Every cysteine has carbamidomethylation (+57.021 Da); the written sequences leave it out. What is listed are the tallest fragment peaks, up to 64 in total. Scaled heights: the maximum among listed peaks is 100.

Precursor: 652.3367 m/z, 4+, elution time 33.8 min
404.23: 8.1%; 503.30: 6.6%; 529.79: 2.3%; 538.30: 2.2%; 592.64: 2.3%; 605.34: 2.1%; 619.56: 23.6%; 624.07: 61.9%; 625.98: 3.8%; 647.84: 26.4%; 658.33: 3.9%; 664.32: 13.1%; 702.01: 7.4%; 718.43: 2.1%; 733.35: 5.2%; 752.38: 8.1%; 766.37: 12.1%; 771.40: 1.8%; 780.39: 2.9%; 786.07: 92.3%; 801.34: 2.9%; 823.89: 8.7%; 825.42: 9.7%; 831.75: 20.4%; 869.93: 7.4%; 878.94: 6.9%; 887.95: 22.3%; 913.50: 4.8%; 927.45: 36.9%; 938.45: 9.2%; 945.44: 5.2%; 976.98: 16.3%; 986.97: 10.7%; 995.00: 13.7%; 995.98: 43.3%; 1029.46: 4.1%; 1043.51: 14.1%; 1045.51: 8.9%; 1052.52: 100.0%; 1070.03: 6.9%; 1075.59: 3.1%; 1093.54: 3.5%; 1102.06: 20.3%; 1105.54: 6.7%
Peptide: LHTRPLLEDLDRDAEVDDVWAK - 99%
Mods: none
Formula: C114H180N32O38
Calculated monoisotopic mass: 2605.3136 Da
Error: +1.6 ppm
Intensity explained: 66%
Bonds covered: 11 of 21
Measured neutral mass: 2605.318 Da
Specificity: one end was not made by the enzyme
Peak assignments: 404.23 [y3], 503.30 [y4], 529.79 [b9-NH3++], 538.30 [b9++], 624.07 [y21++++], 647.84 [parent-H2O++++], 702.01 [b18+++], 718.43 [b6], 733.35 [y6], 752.38 [y19+++], 766.37 [y13++], 786.07 [y20+++], 823.89 [y14++], 831.75 [y21+++], 878.94 [b15-H2O++], 887.95 [b15++], 995.00 [b17++], 1043.51 [b18-H2O++], 1052.52 [b18++], 1075.59 [b9], 1093.54 [b19-NH3++], 1102.06 [b19++]

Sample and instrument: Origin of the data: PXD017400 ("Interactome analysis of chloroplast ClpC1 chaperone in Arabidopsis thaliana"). The biological source of the sample is Arabidopsis thaliana. The sample: material: rosette leaf, StrepTactin affinity eluate. Digest: trypsin. MS instrument: Q Exactive.